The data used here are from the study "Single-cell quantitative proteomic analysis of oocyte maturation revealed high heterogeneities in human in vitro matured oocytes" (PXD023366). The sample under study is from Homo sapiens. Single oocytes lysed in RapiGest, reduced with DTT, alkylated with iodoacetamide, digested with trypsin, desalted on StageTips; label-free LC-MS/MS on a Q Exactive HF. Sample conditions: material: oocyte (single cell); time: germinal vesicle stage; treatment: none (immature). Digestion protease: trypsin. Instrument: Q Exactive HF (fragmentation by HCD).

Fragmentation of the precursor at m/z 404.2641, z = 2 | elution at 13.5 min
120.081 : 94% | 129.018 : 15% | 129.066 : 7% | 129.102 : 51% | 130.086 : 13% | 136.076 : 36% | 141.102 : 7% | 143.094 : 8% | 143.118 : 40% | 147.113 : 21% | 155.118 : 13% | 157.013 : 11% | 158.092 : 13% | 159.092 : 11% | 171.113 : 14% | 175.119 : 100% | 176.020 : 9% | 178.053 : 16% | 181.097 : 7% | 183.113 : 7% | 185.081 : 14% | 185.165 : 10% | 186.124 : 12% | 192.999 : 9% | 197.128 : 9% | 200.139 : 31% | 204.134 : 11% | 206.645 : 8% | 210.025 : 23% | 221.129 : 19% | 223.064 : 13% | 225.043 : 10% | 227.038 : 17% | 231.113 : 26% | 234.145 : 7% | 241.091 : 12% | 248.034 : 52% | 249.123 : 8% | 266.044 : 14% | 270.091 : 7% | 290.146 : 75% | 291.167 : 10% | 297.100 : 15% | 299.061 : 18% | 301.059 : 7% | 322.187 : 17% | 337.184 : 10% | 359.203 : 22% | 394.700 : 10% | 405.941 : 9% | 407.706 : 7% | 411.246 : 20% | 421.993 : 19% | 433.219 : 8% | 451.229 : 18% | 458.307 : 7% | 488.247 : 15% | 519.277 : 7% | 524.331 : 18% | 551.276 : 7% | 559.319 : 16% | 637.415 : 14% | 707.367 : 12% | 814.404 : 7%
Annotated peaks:
* 175.119 = y1+ +R
* 411.246 = y3+ +VH
* 524.331 = y4+ +L
* 637.415 = y5+ +L
* 171.113 = b2+ +GL
* 158.092 = y1-NH3+
* 143.118 = a2+
Best match: GLLLVHR - 0.45; alternatively GILIVHR - 0.45